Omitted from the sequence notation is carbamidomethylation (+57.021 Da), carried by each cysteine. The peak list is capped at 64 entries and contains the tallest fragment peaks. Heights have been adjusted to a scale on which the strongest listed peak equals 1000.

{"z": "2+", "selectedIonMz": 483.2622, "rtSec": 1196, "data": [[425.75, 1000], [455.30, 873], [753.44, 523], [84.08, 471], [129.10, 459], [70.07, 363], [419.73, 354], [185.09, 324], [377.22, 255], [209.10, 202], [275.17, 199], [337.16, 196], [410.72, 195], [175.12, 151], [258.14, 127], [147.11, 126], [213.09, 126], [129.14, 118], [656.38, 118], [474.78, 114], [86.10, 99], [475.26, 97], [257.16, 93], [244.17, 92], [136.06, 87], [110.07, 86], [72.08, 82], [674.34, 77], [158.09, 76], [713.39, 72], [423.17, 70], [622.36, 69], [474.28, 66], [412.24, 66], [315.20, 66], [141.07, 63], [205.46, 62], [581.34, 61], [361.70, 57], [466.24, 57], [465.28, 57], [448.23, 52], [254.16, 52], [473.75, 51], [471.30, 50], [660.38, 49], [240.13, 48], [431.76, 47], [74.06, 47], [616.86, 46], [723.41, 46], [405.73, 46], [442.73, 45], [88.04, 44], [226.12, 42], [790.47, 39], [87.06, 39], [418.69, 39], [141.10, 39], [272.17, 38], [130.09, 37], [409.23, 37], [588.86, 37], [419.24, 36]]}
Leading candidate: DPPGQAKPR [very strong, 99%]
Modified residues: none
Formula: C41H68N14O13
Error: +0.8 ppm
Share of listed intensity explained: 41%
Bond coverage: 6 of 8
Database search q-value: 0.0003
Protein match: Active regulator of SIRT1 (RPS19BP1, Q86WX3)
Organism: Homo sapiens
Observed mass: 964.510 Da
Order taken from the database: G4-Q5, A6-K7
Fragment matches: 175.12 (y1); 272.17 (y2); 471.30 (y4); 656.38 (y6); 753.44 (y7); 377.22 (y7^2); 425.75 (y8^2); 213.09 (b2); 158.09 (y1-NH3); 254.16 (y2-H2O); 88.04 (a1); 185.09 (a2); 70.07 (Imm-P); 84.08 (Imm-K-NH3)

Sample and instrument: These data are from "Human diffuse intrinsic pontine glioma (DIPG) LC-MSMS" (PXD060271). Material from Homo sapiens was analysed. The proteins underwent trypsin digestion. The spectra come from Q Exactive HF, and fragmentation was by HCD.